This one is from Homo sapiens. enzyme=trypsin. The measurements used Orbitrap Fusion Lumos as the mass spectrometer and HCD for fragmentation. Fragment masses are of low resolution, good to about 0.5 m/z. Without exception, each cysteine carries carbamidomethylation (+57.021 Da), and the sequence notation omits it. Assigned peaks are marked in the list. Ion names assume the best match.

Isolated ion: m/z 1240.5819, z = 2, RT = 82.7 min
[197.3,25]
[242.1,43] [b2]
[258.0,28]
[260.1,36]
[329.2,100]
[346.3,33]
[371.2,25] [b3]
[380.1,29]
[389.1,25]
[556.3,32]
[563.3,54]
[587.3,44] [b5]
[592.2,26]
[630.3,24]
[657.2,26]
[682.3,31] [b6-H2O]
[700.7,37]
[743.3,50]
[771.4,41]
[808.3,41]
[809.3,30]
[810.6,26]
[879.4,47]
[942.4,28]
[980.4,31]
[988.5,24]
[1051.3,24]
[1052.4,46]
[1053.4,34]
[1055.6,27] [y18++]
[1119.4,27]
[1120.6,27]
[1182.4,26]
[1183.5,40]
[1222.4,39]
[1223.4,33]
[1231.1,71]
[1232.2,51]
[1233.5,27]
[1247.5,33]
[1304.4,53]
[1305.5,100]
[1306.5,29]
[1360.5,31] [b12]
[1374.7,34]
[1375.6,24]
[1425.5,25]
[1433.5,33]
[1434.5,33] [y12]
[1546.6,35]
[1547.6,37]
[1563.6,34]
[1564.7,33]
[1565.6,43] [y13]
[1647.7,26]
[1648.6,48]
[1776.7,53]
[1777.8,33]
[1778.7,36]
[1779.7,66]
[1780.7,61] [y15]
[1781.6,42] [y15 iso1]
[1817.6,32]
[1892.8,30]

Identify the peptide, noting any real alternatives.
KLETDISQMQGEM[+15.9949]EDILQEAR (high, 98%)

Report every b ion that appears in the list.
b2, b3, b5 and b12.

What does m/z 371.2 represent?
You are looking at b3 at m/z 371.2, which corresponds to the first 3 residues (KLE), charge 1+.